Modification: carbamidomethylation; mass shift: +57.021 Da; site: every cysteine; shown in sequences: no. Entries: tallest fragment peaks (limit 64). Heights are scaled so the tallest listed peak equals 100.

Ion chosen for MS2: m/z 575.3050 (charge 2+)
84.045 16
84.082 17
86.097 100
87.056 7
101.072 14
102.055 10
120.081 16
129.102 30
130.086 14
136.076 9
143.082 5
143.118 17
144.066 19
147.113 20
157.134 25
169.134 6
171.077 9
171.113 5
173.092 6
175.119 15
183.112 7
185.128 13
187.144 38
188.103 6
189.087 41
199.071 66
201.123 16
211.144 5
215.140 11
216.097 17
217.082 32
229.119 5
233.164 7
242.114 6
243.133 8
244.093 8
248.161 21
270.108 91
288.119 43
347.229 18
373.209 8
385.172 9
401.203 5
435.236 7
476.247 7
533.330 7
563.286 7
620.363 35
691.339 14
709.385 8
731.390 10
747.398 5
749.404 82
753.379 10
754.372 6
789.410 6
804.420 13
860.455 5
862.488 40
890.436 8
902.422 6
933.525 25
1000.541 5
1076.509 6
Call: DTAIESSVVTK (99%)
Precursor mass error: +2.6 ppm | Matched intensity: 71% | Bonds covered: 8 of 10
Marked peaks: 84.045 = immonium E-H2O | 84.082 = immonium K-NH3 | 86.097 = immonium L/I | 102.055 = immonium E | 129.102 = y1-H2O | 130.086 = y1-NH3 | 147.113 = y1 | 157.134 = internal AI-CO | 173.092 = internal TA | 183.112 = internal VT-H2O | 185.128 = internal AI | 189.087 = a2 | 199.071 = b2-H2O | 201.123 = internal VT | 215.140 = internal IE-CO | 217.082 = b2 | 243.133 = internal IE | 248.161 = y2 | 270.108 = b3-H2O | 288.119 = b3 | 347.229 = y3 | 373.209 = a4 | 401.203 = b4 | 533.330 = y5 | 620.363 = y6 | 731.390 = y7-H2O | 749.404 = y7 | 862.488 = y8 | 933.525 = y9

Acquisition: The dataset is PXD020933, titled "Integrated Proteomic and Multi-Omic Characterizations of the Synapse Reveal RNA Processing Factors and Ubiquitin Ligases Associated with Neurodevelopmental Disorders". Species in the dataset: Homo sapiens and Mus musculus. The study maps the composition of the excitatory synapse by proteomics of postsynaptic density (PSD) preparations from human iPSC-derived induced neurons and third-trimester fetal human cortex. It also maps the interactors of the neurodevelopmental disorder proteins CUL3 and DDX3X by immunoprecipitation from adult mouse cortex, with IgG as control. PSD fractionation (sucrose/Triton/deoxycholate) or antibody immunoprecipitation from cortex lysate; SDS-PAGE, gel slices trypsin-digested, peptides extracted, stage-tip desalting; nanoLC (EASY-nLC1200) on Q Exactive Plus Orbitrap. Sample details: strain: hiPSC-derived induced neurons; material: induced neurons; time: 3 weeks; extract: postsynaptic density fraction. Digest: trypsin. Precursor fragmentation: HCD.